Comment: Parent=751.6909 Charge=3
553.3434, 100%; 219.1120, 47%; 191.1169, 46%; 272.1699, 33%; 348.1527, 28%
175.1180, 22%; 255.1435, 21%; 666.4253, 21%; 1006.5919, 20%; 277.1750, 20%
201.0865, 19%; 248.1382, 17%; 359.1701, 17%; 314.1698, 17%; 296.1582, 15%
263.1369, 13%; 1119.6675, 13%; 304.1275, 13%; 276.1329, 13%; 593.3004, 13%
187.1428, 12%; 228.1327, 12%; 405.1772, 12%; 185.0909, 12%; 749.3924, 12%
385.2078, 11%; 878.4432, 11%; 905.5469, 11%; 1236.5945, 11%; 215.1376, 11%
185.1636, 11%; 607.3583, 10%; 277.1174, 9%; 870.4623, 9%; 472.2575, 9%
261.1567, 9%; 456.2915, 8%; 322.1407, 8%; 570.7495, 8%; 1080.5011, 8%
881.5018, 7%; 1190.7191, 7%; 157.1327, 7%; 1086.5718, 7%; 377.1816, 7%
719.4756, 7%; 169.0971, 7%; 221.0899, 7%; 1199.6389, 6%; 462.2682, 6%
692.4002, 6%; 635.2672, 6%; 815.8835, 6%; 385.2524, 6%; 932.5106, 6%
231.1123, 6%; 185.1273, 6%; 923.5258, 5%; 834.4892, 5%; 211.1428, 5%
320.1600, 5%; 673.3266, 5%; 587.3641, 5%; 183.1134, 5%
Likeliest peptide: GAVFTFAADHGVAMEGVSAYPR, strong
Chemical formula: C101H149N27O30S
Calculated monoisotopic mass: 2252.0684 Da
Precursor mass error: -7.8 ppm
Cleavages seen: 8 of 21
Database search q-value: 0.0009
Protein match: Nicotinate-nucleotide--dimethylbenzimidazole phosphoribosyltransferase (cobT, A0A0K2GCC8)
Protein positions: 60-81
Precursor neutral mass: 2252.051 Da
Stretches of unproven order: G1-V3, F4-F6, A7-H10, G11-V12, A13-E15, G16-V17, S18-Y20
Identified fragments: y(1) = 175.1180 | b(3) = 228.1327 | y(2)-NH3 = 255.1435 | y(2) = 272.1699 | y(5) = 593.3004 | y(7) = 749.3924 | y(16)²⁺ = 815.8835 | y(10) = 1080.5011 | y(12) = 1236.5945

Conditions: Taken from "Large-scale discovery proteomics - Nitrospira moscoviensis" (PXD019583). Sample organism: Nitrospira moscoviensis. Recorded for this sample: run type: fraction series; strain: M-1; genome: NZ_CP011801.1; material: cells; medium: NOB mineral salts medium with nitrite; setting: membrane bioreactor, steady state; extract: soluble protein fraction, high pH reversed-phase fractionated; fraction: high pH fraction 6. For digestion, trypsin was used. Spectra from Q Exactive.